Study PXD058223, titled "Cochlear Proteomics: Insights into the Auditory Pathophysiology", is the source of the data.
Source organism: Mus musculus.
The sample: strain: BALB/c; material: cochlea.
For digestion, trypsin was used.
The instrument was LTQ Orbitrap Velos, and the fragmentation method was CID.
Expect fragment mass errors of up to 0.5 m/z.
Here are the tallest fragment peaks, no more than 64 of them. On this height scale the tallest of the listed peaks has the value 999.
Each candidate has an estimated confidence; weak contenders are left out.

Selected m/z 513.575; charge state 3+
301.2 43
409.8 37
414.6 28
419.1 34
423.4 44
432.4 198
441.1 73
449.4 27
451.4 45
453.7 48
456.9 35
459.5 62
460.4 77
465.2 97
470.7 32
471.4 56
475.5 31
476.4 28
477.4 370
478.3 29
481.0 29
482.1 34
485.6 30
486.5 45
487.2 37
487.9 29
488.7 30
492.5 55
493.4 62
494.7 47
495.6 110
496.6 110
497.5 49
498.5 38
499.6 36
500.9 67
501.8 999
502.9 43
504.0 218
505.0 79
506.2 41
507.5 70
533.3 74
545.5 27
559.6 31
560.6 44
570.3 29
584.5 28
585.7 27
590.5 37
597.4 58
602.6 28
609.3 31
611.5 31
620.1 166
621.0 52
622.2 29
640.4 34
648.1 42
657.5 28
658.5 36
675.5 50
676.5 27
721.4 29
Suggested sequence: [Carbamidomethyl]-IKETEC[Carbamidomethyl]TSTQER, 45%; else IKETE[Carbamidomethyl]C[Carbamidomethyl]TSTQER, 15%; else IKE[Carbamidomethyl]TEC[Carbamidomethyl]TSTQER, 15%; else none of these, 25%
The site of the modification is ambiguous.
Fragment ions (first sequence):
533.3,y4
620.1,y5
721.4,y6
504.0,b8^2
432.4,y3 or y7-18^2